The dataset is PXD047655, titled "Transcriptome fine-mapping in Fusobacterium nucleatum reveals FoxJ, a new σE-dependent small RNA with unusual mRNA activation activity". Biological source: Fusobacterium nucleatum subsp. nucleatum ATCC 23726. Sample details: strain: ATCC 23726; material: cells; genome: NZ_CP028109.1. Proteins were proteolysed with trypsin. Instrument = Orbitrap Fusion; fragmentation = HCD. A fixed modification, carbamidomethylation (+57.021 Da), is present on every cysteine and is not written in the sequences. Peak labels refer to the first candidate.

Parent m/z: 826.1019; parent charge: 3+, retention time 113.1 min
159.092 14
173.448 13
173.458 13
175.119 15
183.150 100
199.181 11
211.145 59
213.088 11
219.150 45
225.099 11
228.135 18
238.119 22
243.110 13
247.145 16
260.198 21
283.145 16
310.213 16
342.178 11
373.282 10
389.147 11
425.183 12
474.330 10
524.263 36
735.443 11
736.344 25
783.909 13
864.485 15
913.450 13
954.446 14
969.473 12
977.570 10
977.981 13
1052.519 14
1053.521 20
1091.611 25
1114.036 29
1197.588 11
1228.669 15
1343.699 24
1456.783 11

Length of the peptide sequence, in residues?
Length: 21 residues.

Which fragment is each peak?
y2 (260.198), y3 (373.282), y4 (474.330), y6 (735.443), y7 (864.485), y8 (977.570), y9 (1091.611), y10 (1228.669), y11 (1343.699), y12 (1456.783), b18++ (1052.519), b3-H2O (238.119), a3 (228.135), int PIV (310.213), int VQN (342.178), int NYF (425.183)

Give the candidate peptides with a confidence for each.
GTPIVQNYFLN(deam)HNIENFTLLK (98%)

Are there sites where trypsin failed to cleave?
Count: 0.

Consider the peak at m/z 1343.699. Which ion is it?
The ion y11 accounts for m/z 1343.699: the last 11 residues (NHNIENFTLLK), charge 1+.

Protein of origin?
Transcriptional regulator, MarR family (HMPREF0397_0330, D5RAU5), residues 169 to 189.

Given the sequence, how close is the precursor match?
The m/z should be 826.1005 in theory, so the error is +1.6 ppm.